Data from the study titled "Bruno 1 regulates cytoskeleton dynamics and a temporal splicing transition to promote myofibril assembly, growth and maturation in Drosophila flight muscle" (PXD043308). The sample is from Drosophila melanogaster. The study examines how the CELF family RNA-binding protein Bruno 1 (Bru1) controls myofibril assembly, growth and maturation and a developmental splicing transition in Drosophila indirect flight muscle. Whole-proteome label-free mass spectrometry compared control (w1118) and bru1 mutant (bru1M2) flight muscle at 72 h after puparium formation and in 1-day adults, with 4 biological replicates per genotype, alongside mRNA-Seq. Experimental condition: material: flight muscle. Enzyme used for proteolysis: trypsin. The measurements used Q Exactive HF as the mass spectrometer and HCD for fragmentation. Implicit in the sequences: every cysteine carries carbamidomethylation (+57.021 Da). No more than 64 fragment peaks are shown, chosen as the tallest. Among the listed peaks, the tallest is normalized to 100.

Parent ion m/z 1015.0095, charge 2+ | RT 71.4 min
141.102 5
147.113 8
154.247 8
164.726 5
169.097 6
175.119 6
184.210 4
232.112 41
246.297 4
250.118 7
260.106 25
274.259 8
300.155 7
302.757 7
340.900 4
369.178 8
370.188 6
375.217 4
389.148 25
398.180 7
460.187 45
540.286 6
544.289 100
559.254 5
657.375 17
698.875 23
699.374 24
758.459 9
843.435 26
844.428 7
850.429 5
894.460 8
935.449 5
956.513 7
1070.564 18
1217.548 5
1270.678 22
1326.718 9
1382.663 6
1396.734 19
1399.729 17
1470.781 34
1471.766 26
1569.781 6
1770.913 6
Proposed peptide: CVEAVAESLNLGELPGGWK (firm)
Monoisotopic mass: 2027.9986 Da
Precursor mass error: +2.9 ppm
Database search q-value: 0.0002
Precursor neutral mass: 2028.004 Da
Residues the ladder does not order: C1-V2, S8-L9, G12-E13, P15-W18
Assignments:
147.11,y1
232.11,a2
260.11,b2
300.16,internal VEA
389.15,b3
398.18,internal PGGW
460.19,b4
544.29,y5
559.25,b5
657.38,y6
843.44,y8
956.51,y9
1070.56,y10
1270.68,y12
1399.73,y13
1470.78,y14